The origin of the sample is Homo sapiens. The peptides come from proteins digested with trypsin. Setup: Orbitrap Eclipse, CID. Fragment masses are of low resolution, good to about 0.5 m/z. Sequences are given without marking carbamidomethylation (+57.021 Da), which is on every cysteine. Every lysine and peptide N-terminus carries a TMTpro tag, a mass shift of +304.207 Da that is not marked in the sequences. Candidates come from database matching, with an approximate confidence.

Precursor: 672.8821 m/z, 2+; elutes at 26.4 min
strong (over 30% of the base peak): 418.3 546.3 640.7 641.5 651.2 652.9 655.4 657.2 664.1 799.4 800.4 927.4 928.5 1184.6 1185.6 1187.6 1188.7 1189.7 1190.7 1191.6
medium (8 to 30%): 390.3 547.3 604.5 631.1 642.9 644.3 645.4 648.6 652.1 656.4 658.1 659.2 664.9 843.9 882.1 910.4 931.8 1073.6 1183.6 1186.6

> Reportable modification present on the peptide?
No, none to report.

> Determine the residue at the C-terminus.
Arginine, R.

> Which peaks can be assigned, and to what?
631.1: y6
799.4: y8 +PA
927.4: y9 +Q
418.3: b1 +I
546.3: b2 +Q
1073.6: b8
910.4: y9-17
390.3: a1
664.1: precursor-18^2
547.3: b2 isotope
800.4: y8 isotope
928.5: y9 isotope

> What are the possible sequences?
* IQPAGNTSPR (0.99)

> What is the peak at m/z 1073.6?
That peak, m/z 1073.6, is b8: the first 8 residues (IQPAGNTS), charge 1+.

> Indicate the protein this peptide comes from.
Casein kinase I isoform epsilon (CSNK1E, P49674), residues 356 to 365.

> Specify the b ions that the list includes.
b1, b2 and b8.